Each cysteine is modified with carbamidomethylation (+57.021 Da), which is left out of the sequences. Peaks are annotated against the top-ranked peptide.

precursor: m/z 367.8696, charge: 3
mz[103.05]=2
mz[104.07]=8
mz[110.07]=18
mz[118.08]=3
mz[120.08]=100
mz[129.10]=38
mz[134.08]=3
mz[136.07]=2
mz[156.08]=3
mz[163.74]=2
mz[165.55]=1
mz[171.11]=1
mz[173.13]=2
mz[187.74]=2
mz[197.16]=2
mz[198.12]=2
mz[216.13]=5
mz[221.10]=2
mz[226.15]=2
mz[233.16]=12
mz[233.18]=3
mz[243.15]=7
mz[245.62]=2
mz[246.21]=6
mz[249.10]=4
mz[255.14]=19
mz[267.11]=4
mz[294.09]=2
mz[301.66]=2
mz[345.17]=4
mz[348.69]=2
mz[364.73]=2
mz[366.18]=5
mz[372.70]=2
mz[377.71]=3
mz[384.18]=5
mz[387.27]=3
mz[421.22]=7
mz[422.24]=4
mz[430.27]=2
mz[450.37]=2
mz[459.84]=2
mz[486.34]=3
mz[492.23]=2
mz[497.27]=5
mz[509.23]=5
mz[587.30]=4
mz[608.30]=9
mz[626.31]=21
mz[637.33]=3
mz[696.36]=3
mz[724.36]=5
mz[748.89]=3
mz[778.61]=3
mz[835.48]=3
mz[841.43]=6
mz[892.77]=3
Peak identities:
ion	m/z
y1+	118.08
y2+	255.14
y3+	384.18
y4+	497.27
y5+	626.31
y6++	377.71
y7+	841.43
y7++	421.22
y3-H2O+	366.18
y5-H2O+	608.30
a2+	233.16
int SK-H2O	198.12
int SK	216.13
int EH-H2O	249.10
int EH	267.11
int SKE	345.17
int ELEH	509.23
imm(H)	110.07
imm(F)	120.08
Sequence: FLSKELEHV (near certain, 99%)
Mods: none
Monoisotopic mass: 1100.5866 Da
Cleavages seen: 7 of 8
Protein: Filamin A-interacting protein 1-like (FILIP1L, Q4L180)
Position in protein: 672-680
Observed mass: 1100.587 Da
Stretches of unproven order: F1-L2

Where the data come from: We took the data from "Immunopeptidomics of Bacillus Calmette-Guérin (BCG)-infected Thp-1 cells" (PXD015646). Sample details: organism: Homo sapiens infected with Mycobacterium bovis BCG; strain: THP-1; material: macrophage-like cells (PMA-differentiated); treatment: infection with BCG-GFP; extract: HLA class I-bound peptides (W6/32 immunoprecipitation); fraction: pooled odd HPLC fractions. Digestion enzyme: none used. Acquired on Orbitrap Fusion Lumos.